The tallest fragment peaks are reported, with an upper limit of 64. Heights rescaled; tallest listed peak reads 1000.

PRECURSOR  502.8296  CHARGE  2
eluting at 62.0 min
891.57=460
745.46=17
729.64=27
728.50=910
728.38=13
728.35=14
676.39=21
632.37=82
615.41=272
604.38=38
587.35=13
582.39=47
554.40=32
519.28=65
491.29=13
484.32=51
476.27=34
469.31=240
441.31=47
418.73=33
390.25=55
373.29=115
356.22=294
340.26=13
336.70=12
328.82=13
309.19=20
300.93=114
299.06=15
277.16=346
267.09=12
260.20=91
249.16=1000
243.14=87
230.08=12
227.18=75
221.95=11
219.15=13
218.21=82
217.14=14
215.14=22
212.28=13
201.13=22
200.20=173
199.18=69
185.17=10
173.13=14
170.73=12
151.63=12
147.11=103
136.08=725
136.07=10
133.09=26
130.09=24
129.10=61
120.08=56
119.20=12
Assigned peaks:
y1: 147.11
y2: 260.20
y3: 373.29
y5: 615.41
y6: 728.50
y7: 891.57
b2: 277.16
b3: 390.25
b5: 632.37
b6: 745.46
y1-18: 129.10
y1-17: 130.09
y4-18: 484.32
a2: 249.16
a5: 604.38
internal-LL-28: 199.18
internal-LE-28: 215.14
internal-LL: 227.18
internal-LE: 243.14
internal-LLE: 356.22
internal-LLEL: 469.31
imm Y: 136.08
Ranking:
1. IYLLELIK (99%)
Elemental formula: C50H85N9O12; Matched intensity: 83%; Bonds covered: 6 of 7; Measured neutral mass: 1003.645 Da

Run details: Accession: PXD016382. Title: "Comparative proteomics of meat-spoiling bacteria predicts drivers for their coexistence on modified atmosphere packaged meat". Experimental condition: material: bacterial cells; medium: meat simulation medium; time: exponential growth phase. Enzymatic digestion was performed using trypsin. The mass spectrometer used was Q Exactive HF-X, with HCD as the fragmentation method.